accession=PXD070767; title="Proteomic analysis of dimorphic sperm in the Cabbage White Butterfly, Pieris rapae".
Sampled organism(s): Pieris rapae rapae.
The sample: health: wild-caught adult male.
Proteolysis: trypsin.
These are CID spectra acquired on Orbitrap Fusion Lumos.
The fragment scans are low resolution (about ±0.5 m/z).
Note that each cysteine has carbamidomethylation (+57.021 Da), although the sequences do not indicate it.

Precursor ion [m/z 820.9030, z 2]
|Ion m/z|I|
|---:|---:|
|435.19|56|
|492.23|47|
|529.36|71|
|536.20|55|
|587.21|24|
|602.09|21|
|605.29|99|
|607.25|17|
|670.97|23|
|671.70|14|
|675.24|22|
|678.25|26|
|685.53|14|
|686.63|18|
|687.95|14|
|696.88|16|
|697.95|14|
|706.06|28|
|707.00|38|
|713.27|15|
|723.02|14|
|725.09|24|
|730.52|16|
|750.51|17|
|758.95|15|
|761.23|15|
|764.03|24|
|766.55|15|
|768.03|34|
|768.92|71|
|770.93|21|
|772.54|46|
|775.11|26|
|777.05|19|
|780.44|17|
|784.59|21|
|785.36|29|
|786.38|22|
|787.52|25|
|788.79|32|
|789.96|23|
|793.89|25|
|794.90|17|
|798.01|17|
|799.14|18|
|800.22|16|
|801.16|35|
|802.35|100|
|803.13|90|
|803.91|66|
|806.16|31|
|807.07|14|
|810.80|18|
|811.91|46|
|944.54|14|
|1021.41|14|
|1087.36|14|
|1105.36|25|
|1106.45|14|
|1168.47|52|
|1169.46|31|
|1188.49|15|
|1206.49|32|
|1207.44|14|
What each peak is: 435.19 y3, 536.20 y4, 607.25 y5, 678.25 y6, 806.16 y8, 807.07 y8 M+1, 811.91 precursor-H2O++, 1021.41 y10, 1087.36 b12-H2O, 1105.36 b12, 1106.45 b12 M+1, 1168.47 y11, 1169.46 y11 M+1, 1188.49 b13-H2O, 1206.49 b13, 1207.44 b13 M+1
Best match: SGQTVFSQGAAATPYR (99%)
Calculated monoisotopic mass: 1639.7954 Da
Bonds covered: 7 of 15
Stretches of unproven order: S1-V5, S7-Q8, G9-A10, P14-R16